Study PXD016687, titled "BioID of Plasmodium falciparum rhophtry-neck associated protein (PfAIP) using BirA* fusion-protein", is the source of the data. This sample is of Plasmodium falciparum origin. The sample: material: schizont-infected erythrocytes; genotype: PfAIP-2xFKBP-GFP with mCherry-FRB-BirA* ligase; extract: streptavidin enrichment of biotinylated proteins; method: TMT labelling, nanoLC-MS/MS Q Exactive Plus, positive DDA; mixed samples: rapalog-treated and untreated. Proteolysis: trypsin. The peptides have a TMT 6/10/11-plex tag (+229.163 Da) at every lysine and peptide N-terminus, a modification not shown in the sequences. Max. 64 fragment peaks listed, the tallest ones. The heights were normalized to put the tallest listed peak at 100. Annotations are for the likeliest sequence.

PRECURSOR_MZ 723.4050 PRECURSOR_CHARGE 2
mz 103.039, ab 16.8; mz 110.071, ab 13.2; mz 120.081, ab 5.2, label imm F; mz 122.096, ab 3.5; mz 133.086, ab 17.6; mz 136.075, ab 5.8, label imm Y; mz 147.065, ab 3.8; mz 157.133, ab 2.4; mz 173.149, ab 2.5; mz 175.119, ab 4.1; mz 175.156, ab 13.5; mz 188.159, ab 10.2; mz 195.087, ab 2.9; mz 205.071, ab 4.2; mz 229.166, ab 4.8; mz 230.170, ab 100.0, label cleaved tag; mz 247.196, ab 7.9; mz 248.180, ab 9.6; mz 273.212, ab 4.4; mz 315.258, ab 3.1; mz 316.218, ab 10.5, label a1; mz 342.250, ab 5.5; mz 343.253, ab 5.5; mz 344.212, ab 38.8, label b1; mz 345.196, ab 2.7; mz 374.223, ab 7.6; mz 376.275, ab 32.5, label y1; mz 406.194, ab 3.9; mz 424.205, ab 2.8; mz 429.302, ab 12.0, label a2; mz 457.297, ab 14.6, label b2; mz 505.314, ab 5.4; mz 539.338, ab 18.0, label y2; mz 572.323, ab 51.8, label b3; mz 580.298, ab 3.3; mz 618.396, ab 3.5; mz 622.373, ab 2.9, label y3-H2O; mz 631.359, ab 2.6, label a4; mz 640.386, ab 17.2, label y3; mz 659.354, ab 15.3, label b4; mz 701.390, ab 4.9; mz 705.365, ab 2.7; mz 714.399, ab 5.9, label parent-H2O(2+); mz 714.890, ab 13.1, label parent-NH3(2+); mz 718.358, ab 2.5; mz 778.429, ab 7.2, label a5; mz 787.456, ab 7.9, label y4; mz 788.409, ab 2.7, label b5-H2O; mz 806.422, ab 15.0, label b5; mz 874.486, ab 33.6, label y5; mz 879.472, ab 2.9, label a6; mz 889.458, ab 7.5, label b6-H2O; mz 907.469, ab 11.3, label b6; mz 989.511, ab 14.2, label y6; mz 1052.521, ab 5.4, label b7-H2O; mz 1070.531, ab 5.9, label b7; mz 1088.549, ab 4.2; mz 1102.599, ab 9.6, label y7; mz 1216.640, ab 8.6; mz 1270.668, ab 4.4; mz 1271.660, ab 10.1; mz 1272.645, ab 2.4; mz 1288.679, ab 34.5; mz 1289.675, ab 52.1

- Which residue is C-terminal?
  K, lysine.

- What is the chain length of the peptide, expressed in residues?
  It contains 8 residues.

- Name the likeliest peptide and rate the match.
  NIDSFTYK (99%)

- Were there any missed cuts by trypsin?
  Zero.

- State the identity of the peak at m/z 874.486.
  At m/z 874.486 the ion is y5, which denotes the last 5 residues (SFTYK), charge 1+.